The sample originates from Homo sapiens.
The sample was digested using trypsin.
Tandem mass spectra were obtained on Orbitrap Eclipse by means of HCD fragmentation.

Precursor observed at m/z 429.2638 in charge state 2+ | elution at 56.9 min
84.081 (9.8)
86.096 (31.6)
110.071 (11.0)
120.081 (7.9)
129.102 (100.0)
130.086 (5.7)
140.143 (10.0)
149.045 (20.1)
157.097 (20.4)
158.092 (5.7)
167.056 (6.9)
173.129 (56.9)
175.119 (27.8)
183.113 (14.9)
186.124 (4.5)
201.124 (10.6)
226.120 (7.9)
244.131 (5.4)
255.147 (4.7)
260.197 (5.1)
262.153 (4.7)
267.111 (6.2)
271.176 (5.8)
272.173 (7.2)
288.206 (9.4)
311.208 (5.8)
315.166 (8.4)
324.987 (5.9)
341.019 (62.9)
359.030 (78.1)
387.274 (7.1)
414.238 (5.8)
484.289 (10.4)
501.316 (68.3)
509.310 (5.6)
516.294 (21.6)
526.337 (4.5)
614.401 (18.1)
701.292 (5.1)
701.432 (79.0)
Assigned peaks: Imm-L/I at 86.096, a2 at 129.102, b2 at 157.097, y1-NH3 at 158.092, int. SI-CO at 173.129, y1 at 175.119, int. SI-H2O at 183.113, int. SI at 201.124, b3-H2O at 226.120, b3 at 244.131, y2-NH3 at 271.176, y2 at 288.206, int. SIN at 315.166, y3 at 387.274, int. VSIN at 414.238, y4-NH3 at 484.289, y4 at 501.316, y5 at 614.401, y6 at 701.432
Possible identities:
#1 GVSINVLR - 99%
Monoisotopic mass: 856.5131 Da
Mass error: -0.0 ppm
Backbone bonds with an ion: 6 of 7
Organism: Homo sapiens
Residues the ladder does not order: G1-V2